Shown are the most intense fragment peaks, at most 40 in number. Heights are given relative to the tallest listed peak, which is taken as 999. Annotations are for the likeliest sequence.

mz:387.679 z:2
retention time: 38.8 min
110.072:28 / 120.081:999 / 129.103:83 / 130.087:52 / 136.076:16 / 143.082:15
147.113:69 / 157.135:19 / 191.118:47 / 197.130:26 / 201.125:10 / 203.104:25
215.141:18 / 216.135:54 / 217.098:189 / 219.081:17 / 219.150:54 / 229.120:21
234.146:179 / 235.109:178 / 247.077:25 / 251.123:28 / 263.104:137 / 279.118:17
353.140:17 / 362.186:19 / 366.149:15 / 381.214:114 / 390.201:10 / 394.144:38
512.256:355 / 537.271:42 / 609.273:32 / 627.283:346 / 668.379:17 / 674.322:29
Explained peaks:
147.113 y1
234.146 y2
381.214 y3
512.256 y4
627.283 y5
263.104 b2
394.144 b3
129.103 y1-H2O
130.087 y1-NH3
216.135 y2-H2O
609.273 y5-H2O
235.109 a2
366.149 a3
219.081 internal-DM-CO
247.077 internal-DM
251.123 internal-MF-CO
279.118 internal-MF
120.081 immonium F
Possible identities:
1. FDMFSK (99%)
PTMs: none; Elemental formula: C36H51N7O10S; Monoisotopic mass: 773.3418 Da; Intensity explained: 82%; From protein: Phospholipid hydroperoxide glutathione peroxidase GPX4 (GPX4, P36969); Location: 127-132; Residues whose order the peaks leave open: none

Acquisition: The sample was taken from Homo sapiens. Protease for the digest: trypsin. Fragmentation technique: HCD.